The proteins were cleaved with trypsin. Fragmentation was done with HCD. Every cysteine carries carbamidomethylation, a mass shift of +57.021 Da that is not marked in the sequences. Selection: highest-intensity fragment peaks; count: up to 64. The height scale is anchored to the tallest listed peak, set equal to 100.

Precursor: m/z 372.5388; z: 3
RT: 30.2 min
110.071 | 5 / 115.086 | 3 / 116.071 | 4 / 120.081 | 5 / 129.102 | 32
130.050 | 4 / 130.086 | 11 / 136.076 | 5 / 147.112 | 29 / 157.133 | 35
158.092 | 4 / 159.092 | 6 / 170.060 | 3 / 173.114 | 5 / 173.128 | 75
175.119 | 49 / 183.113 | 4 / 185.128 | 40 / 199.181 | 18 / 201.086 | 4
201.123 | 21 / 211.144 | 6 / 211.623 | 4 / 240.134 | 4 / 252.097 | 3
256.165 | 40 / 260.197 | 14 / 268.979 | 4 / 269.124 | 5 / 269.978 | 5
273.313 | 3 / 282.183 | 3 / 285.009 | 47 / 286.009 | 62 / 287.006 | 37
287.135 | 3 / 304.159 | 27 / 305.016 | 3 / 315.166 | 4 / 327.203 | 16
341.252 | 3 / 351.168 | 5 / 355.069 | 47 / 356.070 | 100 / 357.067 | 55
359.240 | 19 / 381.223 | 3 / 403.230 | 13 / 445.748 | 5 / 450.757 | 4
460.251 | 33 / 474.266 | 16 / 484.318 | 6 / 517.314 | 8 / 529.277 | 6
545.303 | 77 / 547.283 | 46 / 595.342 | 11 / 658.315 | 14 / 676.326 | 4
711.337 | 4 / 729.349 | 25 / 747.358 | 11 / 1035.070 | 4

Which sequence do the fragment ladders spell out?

For precursor m/z 372.5388 and charge 3+: neutral mass 1114.595 Da.

y-ion series, C-terminus onward, starting at 19.018 (water plus a proton):
y1 175.119: +156.101 = R
y2 304.159: +129.040 = E
y3 403.230: +99.071 = V
y4 460.251: +57.021 = G
y5 547.283: +87.032 = S
y6 676.326: +129.043 = E
y7 747.358: +71.032 = A
Going from the last y ion to the whole peptide (MH+): 368.24 = a gap that this step does not resolve

Here is the b series, read from the N-terminus and starting from a proton (1.007):
b2 185.128: +184.121 = maybe A + L/I; order not shown
b3 256.165: +71.037 = A

Joining the ladders at b 256.165 and y 747.358: 113.09 = L/I

What the steps support is <gap 184.121>ALAESGVER; they leave the rest open. L = Leu or Ile.

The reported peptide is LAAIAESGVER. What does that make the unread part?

184.121 = LA (calculated 184.121)
Whole peptide: calculated 1114.598 Da, measured 1114.595.

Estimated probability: 0.99
Fragment annotation: 157.133 [a2], 158.092 [y1-NH3], 175.119 [y1], 185.128 [b2], 256.165 [b3], 287.135 [y2-NH3], 304.159 [y2], 327.203 [internal AAIA], 403.230 [y3], 460.251 [y4], 529.277 [y5-H2O], 547.283 [y5], 658.315 [y6-H2O], 676.326 [y6], 729.349 [y7-H2O], 747.358 [y7]